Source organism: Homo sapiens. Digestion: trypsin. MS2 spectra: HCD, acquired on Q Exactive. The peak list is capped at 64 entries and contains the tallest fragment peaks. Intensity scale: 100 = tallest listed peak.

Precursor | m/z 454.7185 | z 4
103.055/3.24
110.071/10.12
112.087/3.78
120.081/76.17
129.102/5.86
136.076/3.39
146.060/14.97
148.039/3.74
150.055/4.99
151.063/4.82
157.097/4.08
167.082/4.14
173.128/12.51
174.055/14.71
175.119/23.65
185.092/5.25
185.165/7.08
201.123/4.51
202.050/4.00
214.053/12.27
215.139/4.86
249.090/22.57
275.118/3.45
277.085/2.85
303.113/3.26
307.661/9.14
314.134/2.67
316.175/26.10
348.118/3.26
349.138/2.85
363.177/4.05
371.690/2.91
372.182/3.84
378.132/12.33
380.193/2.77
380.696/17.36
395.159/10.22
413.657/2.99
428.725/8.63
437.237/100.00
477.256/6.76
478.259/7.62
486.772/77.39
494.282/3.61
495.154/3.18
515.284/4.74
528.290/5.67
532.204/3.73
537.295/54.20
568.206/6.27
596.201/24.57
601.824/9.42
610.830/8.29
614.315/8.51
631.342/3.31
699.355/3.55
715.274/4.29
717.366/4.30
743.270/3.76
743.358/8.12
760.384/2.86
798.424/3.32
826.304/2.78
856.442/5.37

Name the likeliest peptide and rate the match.
TM(+15.99)EW(+31.99)FTVLEHYRR (confidence 0.90)

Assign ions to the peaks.
110.071 (Imm-H), 112.087 (Imm-R-NH3), 120.081 (Imm-F), 136.076 (Imm-Y), 173.128 (int. TV-CO), 175.119 (y1), 185.092 (b2-CH4SO), 201.123 (int. TV), 249.090 (b2), 277.085 (int. M(+15.99)E), 307.661 (y4-NH3^2+), 314.134 (b3-CH4SO), 316.175 (y4^2+), 348.118 (int. EW(+31.99)), 371.690 (y5-H2O^2+), 372.182 (y5-NH3^2+), 378.132 (b3), 380.193 (int. LEH), 380.696 (y5^2+), 428.725 (y6-NH3^2+), 437.237 (y6^2+), 477.256 (y3-NH3), 478.259 (y7-NH3^2+), 486.772 (y7^2+), 494.282 (y3), 495.154 (int. M(+15.99)EW(+31.99)), 528.290 (y8-H2O^2+), 532.204 (b4-CH4SO), 537.295 (y8^2+), 568.206 (a4), 596.201 (b4), 601.824 (y9-H2O^2+), 610.830 (y9^2+), 614.315 (y4-NH3), 631.342 (y4), 715.274 (a5), 743.270 (b5), 743.358 (y5-NH3), 760.384 (y5), 826.304 (b6-H2O), 856.442 (y6-NH3)

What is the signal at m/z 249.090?
The signal at m/z 249.090 corresponds to b2, namely the first 2 residues (TM), charge 1+.